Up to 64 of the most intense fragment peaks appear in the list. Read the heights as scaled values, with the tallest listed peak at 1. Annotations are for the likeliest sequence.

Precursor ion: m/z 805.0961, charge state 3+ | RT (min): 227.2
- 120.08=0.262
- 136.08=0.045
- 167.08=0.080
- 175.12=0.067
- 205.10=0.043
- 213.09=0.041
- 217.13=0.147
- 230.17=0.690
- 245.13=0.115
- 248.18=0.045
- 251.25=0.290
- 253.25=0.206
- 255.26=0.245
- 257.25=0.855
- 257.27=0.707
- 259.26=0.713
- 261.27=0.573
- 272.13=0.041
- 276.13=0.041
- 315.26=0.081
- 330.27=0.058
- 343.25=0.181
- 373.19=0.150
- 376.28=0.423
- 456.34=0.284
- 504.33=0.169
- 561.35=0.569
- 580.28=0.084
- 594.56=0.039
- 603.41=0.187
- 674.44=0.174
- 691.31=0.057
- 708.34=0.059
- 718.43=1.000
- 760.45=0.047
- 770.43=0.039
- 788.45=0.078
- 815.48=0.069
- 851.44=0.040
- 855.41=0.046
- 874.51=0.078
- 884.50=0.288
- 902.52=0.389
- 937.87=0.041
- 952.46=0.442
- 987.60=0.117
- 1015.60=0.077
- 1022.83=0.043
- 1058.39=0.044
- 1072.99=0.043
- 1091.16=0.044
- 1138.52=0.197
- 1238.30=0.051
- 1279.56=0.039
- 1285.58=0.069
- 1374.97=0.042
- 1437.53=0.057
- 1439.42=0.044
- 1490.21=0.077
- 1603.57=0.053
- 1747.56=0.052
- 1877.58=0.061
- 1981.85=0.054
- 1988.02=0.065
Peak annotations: 175.12 -> y1 | 580.28 -> y4 | 708.34 -> y5 | 855.41 -> y6 | 952.46 -> y7 | 1138.52 -> y9 | 1285.58 -> y10 | 343.25 -> b1 | 456.34 -> b2 | 603.41 -> b3 | 718.43 -> b4 | 815.48 -> b5 | 902.52 -> b6 | 1015.60 -> b7 | 272.13 -> y2-NH3 | 691.31 -> y5-NH3 | 884.50 -> b6-H2O | 315.26 -> a1 | 987.60 -> a7 | 373.19 -> internal PFQ | 120.08 -> imm(F) | 136.08 -> imm(Y) | 230.17 -> cleaved tag
Peptide: (tmt)-LLFDPSLLFGEPFQYQNR - 0.99
PTMs: a TMT 6/10/11-plex tag on the N-terminus; Molecular formula: C112[13C]4H170N25[15N]O30; Mass error: -0.7 ppm; Matched intensity: 42%; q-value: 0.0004; Protein match: prostaglandin-endoperoxide synthase (MGAL_10B072841, A0A8B6H908); Position in protein: 344-361; Organism: Mytilus galloprovincialis

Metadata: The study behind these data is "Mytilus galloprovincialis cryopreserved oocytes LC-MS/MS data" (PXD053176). The sample is from Mytilus galloprovincialis. Sample details: material: oocytes; multiplexed conditions: seawater control, DMSO 1.5 M, ethylene glycol 1.5 M, each cryoprotectant with flash freezing or monitored slow freezing; fraction: 8. The digestion used trypsin. Instrument: LTQ Orbitrap Elite.